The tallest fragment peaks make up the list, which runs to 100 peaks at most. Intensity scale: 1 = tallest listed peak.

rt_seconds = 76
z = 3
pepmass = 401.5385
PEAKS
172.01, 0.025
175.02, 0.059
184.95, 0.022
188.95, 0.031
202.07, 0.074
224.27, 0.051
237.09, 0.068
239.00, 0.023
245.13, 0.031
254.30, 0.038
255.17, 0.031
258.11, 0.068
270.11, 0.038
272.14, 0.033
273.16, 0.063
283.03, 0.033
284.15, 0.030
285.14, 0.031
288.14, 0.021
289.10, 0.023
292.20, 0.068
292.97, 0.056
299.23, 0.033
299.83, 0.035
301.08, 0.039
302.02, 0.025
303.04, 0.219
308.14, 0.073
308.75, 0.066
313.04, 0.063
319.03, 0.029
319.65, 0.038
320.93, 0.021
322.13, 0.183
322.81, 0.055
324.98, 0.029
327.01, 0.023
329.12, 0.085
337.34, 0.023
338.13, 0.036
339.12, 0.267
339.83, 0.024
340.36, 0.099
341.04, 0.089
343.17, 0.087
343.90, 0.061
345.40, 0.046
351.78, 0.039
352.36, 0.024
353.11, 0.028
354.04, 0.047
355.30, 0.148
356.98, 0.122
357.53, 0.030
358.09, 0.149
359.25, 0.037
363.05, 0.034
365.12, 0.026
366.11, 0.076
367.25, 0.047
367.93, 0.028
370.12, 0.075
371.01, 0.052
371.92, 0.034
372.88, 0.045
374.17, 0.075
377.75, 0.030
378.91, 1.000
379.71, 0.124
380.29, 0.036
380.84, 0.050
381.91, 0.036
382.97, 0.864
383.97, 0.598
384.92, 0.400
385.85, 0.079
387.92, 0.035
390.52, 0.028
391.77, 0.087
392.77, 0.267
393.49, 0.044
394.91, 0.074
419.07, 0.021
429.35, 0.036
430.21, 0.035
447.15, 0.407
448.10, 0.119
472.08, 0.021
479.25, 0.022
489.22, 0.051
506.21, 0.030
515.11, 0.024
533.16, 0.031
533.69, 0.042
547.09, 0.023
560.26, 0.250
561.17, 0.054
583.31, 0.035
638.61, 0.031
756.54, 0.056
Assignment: HGDHPVANSLR
Chance of being right: 98%
Alternatives: none
Modified residues: none | Calculated mass: 1201.5952 Da | Error: -1.3 ppm | Bond coverage: 5 of 10 | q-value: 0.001
Ion assignments: [(175.02, "y1"), (288.14, "y2"), (489.22, "y4"), (560.26, "y5"), (756.54, "y7"), (378.91, "y7²⁺"), (322.13, "b6²⁺"), (358.09, "b7²⁺ or y3-NH3"), (447.15, "b4 or y8²⁺"), (561.17, "y5 13C")]

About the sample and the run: The analysed material came from Homo sapiens. Experimental condition: material: blood serum; extract: monomeric IgA1 fraction. Proteolysis: trypsin. Acquisition instrument: LTQ Orbitrap Velos. Expect fragment mass errors of up to 0.5 m/z.